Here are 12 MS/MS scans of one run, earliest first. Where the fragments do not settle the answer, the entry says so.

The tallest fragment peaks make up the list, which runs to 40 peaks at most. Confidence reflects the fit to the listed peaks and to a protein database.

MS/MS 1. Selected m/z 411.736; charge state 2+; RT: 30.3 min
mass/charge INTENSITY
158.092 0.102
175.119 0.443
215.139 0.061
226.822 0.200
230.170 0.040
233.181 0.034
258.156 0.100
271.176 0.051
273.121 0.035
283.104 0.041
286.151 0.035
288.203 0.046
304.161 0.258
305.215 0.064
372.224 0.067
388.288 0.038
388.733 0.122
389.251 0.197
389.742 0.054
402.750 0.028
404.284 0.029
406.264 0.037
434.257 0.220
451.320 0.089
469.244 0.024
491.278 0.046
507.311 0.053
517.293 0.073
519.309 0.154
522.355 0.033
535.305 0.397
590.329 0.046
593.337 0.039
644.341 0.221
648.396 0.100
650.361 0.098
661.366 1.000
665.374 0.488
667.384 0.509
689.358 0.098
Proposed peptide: unknown

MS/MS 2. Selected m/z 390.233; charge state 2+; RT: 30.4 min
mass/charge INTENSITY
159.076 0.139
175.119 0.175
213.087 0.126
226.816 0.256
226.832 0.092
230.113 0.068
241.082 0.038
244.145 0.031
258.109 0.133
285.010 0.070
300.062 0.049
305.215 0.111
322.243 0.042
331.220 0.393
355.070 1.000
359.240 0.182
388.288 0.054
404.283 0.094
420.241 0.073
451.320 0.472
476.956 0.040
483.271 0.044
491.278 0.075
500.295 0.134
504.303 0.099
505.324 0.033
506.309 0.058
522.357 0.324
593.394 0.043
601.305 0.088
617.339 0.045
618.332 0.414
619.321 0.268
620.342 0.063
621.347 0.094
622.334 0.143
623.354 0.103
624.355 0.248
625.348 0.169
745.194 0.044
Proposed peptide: unassigned

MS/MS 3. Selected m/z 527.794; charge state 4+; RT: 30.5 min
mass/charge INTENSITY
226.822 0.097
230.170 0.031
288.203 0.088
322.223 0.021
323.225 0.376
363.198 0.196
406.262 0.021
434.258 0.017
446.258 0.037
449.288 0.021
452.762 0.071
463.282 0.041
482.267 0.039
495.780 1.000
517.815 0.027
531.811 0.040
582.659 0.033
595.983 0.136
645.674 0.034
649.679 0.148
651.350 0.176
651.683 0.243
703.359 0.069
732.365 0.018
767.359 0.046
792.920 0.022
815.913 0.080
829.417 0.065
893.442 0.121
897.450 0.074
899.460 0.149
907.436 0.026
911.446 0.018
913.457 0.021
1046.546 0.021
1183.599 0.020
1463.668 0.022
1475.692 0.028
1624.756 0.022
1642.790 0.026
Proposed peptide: none found

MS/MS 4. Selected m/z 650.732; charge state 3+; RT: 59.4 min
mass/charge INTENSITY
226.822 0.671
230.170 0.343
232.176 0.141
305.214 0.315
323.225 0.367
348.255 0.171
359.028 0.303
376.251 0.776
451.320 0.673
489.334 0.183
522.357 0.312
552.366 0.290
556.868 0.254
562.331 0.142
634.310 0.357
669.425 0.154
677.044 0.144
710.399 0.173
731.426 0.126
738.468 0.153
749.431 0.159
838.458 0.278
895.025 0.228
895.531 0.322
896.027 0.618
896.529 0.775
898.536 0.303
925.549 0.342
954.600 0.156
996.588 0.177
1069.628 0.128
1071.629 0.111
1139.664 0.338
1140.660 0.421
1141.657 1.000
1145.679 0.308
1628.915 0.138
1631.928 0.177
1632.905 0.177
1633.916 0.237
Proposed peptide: [TMTpro]-AISFDGK[TMTpro]TAK[TMTpro]
Confidence in the match: 0.80
Labelled peaks:
- 376.251: b1
- 451.320: y1
- 305.214: intact tag
- 522.357: y2
- 838.458: b5
- 556.868: y5²⁺
- 489.334: b2
- 348.255: a1
- 731.426: y8²⁺

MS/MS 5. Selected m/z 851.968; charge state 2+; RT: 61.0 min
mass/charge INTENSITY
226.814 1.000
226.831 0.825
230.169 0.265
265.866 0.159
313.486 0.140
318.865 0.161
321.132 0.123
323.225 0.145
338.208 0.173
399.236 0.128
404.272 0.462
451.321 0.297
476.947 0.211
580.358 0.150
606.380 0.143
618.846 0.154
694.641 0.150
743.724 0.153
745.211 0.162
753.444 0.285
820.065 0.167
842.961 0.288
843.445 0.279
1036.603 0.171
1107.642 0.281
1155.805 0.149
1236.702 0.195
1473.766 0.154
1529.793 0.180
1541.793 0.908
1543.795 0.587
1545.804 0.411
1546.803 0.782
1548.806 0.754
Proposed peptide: not identified

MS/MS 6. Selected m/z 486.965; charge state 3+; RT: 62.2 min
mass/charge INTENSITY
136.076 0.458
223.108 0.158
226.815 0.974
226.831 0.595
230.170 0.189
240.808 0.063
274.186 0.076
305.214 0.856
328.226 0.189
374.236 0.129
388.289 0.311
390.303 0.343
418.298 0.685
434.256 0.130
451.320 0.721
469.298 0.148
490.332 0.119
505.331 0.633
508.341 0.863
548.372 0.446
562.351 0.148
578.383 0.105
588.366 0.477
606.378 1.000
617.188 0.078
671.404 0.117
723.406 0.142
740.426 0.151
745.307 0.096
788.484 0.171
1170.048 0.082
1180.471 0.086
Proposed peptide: unknown

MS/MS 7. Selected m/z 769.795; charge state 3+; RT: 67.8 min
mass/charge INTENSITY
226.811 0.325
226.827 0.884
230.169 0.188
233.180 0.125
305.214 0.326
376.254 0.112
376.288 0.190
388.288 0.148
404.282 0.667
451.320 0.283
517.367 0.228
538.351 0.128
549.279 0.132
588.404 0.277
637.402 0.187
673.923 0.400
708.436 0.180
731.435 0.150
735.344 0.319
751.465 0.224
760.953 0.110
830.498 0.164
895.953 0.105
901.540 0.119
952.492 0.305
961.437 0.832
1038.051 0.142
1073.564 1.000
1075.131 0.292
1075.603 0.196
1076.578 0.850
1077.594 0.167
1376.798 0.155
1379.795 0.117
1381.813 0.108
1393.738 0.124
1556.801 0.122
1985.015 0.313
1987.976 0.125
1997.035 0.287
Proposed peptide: [TMTpro]-VFTLNEK[TMTpro]ETVSK[TMTpro]
Confidence in the match: 0.45
Labelled peaks:
- 404.282: b1
- 305.214: intact tag
- 451.320: y1
- 376.288: a1
- 538.351: y2

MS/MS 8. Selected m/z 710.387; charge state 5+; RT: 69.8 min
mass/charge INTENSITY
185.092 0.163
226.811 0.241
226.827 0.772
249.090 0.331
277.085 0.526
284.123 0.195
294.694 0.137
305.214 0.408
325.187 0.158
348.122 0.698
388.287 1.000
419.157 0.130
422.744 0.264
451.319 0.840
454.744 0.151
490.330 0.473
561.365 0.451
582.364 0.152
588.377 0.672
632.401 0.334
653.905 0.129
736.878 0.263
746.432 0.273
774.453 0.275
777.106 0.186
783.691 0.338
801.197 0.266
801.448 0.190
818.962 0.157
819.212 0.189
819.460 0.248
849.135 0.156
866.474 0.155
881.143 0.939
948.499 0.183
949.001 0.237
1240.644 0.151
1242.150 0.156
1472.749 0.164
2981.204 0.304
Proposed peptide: no confident match

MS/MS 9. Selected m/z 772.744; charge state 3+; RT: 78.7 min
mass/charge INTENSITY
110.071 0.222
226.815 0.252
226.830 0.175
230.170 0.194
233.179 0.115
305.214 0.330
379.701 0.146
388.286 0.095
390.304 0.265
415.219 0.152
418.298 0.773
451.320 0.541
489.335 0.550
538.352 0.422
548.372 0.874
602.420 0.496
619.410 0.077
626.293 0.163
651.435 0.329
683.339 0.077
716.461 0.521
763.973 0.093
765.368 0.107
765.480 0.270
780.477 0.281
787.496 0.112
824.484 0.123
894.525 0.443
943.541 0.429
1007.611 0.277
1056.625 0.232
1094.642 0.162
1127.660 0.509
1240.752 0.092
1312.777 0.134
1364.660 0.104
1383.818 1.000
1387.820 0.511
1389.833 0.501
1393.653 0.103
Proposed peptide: unidentified
Part of the spectrum fits: [TMTpro]-IALYELSK[TMTpro], charge 2, m/z 772.98; its peaks: y1 451.320, b2 489.335, y2 538.352, b3 602.420, y3 651.435, b4 765.480, y4 780.477, b5 894.525, y5 943.541, b6 1007.611, y6 1056.625, b7 1094.642, y7 1127.660

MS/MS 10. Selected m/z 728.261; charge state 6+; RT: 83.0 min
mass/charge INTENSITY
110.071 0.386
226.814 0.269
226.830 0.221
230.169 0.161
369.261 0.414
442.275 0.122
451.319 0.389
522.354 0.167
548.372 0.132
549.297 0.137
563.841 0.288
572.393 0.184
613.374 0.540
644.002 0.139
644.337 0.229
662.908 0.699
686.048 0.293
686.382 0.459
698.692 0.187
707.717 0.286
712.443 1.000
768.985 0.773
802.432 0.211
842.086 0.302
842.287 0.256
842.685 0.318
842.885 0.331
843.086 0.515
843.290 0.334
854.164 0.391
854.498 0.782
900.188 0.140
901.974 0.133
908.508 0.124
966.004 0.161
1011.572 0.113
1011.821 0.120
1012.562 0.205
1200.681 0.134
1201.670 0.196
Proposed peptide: [TMTpro]-K[TMTpro]PYEVVVLMHPDASLEEQK[TMTpro]DLFK[TMTpro]K[TMTpro]
Confidence in the match: 0.90
Elemental formula: C170[13C]35H332N36[15N]10O53S
Explained intensity: 48%
Bond coverage: 9 of 23
Source protein: Small ribosomal subunit protein bS6 (rpsF, Q6MRP3)
Protein positions: 8-31
Labelled peaks:
- 712.443: b7²⁺
- 854.498: y14³⁺ iso1
- 768.985: b8²⁺
- 662.908: b6²⁺
- 613.374: b5²⁺
- 369.261: b1²⁺
- 854.164: y14³⁺
- 451.319: y1
- 110.071: imm. H
- 563.841: b4²⁺
- 572.393: y4²⁺

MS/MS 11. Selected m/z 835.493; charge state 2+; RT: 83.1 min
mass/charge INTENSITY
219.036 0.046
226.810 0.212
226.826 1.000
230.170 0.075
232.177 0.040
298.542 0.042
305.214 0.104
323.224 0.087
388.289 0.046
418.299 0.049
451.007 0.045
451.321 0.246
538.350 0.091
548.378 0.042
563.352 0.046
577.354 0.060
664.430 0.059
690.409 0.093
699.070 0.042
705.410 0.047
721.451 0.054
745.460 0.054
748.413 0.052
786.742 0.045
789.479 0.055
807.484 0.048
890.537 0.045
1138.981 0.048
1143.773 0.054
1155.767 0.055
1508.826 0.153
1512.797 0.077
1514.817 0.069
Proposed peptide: no reliable match

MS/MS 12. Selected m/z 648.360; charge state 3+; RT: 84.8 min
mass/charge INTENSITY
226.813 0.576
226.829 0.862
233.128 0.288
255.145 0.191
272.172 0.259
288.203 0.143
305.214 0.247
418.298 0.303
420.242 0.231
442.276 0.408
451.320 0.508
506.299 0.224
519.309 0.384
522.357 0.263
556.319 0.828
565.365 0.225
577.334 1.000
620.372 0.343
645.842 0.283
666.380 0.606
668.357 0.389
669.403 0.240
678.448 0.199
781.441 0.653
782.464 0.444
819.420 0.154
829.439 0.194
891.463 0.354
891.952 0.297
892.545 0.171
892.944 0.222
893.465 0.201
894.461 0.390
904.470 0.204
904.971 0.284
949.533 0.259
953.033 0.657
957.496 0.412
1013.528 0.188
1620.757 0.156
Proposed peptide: no peptide assigned

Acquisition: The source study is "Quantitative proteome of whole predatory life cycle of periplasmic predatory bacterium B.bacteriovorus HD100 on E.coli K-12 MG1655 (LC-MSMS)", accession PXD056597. The sample was obtained from Bdellovibrio bacteriovorus HD100. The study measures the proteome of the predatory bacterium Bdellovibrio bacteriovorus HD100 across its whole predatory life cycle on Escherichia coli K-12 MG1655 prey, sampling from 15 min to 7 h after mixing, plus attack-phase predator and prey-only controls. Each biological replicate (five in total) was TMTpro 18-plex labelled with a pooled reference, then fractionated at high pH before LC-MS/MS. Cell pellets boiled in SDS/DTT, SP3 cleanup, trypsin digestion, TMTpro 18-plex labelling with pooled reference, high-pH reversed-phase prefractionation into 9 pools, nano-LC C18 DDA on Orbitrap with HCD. Conditions of this sample: strain: HD100 and K-12 MG1655; material: cell pellet; genotype: wild type; medium: Ca/HEPES buffer. The proteins were cleaved with trypsin. The measurements were made on Orbitrap Fusion Lumos.